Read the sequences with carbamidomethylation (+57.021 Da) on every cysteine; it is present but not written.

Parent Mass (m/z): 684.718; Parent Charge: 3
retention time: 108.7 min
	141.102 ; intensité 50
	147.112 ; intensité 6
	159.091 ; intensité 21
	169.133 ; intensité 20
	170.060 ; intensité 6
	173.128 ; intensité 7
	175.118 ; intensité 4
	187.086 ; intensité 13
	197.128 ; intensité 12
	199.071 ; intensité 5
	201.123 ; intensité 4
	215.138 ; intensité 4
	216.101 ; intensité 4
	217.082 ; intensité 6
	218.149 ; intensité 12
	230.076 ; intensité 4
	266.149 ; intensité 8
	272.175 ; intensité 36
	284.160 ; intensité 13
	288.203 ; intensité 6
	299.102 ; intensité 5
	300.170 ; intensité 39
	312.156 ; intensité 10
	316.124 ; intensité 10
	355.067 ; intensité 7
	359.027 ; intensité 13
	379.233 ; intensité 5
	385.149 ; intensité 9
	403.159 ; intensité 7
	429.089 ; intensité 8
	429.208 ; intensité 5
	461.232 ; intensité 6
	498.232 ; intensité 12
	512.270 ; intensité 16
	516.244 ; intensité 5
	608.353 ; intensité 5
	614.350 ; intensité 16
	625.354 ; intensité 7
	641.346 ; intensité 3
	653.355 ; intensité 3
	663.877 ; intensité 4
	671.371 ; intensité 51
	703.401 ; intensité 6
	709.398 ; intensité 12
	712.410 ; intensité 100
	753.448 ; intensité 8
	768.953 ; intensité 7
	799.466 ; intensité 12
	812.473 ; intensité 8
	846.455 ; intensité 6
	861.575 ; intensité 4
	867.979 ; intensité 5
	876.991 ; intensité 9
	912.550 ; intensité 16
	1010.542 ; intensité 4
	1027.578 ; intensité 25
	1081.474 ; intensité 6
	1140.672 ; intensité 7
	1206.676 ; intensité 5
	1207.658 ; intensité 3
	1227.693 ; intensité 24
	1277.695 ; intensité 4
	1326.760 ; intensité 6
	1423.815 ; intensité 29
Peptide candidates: {"IWESIPVSIDLKPINEAK": "secure"}
Mods: none | Chemical formula: C95H154N22O28 | Theoretical neutral mass: 2051.1303 Da | Explained intensity: 72% | Taxon: Bacillus atrophaeus | Order taken from the database: I1-W2, S8-I9, P13-I14, N15-E16
What each peak is: 147.112 y1, 218.149 y2, 461.232 y4, 671.371 y6, 799.466 y7, 912.550 y8, 1027.578 y9, 1227.693 y11, 614.350 y11++, 1326.760 y12, 1423.815 y13, 712.410 y13++, 768.953 y14++, 812.473 y15++, 876.991 y16++, 300.170 b2, 429.208 b3, 516.244 b4, 201.123 y2-NH3, 653.355 y6-H2O, 1010.542 y9-NH3, 703.401 y13-H2O++, 867.979 y16-H2O++, 498.232 b4-H2O, 272.175 a2, 169.133 PV-CO internal, 197.128 PV internal, 199.071 ES-H2O internal, 217.082 ES internal, 266.149 PVS-H2O internal, 284.160 PVS internal, 385.149 WES-H2O internal, 403.159 WES internal, 512.270 PVSID internal, 625.354 PVSIDL internal, 159.091 immonium W

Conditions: The sample comes from Bacillus atrophaeus ATCC 9372. Sample conditions: strain: ATCC 9372; material: spores; extract: SDS-PAGE single band, trypsin digest. Protein cleavage by trypsin. For these measurements the instrument was Q Exactive HF.